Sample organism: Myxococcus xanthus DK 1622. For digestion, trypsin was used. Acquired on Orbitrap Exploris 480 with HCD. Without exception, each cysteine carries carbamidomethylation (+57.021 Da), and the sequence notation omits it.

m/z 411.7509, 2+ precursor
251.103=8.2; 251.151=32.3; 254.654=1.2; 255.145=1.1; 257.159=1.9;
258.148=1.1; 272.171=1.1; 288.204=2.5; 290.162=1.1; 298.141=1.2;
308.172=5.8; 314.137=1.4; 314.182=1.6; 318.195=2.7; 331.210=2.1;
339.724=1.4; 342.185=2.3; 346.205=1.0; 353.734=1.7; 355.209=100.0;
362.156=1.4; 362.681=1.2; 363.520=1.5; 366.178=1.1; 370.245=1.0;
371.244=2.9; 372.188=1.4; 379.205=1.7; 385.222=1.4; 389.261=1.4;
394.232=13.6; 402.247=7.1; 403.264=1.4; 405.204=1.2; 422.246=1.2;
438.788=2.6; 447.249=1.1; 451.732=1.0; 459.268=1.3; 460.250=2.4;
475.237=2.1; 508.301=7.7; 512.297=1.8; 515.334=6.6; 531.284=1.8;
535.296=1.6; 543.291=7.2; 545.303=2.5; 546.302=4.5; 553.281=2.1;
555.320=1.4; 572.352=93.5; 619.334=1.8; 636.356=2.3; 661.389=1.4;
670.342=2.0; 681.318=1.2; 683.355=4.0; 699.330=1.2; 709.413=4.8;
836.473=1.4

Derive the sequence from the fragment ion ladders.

The precursor is at m/z 411.7509, its charge is 2+, and its neutral mass is 821.487 Da.

y series from the C-terminal end, starting value H2O + H+ (19.018):
y ion 331.210: +312.192 = maybe R + R
y ion 402.247: +71.037 = A
y ion 515.334: +113.087 = L/I
y ion 572.352: +57.018 = G
y ion 709.413: +137.061 = H
Between the last y ion and the whole peptide (MH+): 113.08 = L/I

b series, read from the N-terminus, beginning at a proton (1.007):
b2 251.151: +250.144 = a gap that could be H + L/I
b3 308.172: +57.021 = G

Putting the steps together: LHGLA[gap 312.192]. This is not a full sequence. Leu and Ile weigh the same, so both are written L.

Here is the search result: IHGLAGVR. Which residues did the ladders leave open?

312.192 Da is GVR, whose residues add up to 312.191.
The whole peptide comes to 821.487 Da, against 821.487 measured.

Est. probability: 0.98
Annotated peaks:
- 251.151: b2+
- 257.159: y2-NH3+
- 290.162: b3-H2O+
- 308.172: b3+
- 314.182: y3-NH3+
- 331.210: y3+
- 355.209: y7++
- 385.222: y4-NH3+
- 402.247: y4+
- 515.334: y5+
- 555.320: y6-NH3+
- 572.352: y6+
- 709.413: y7+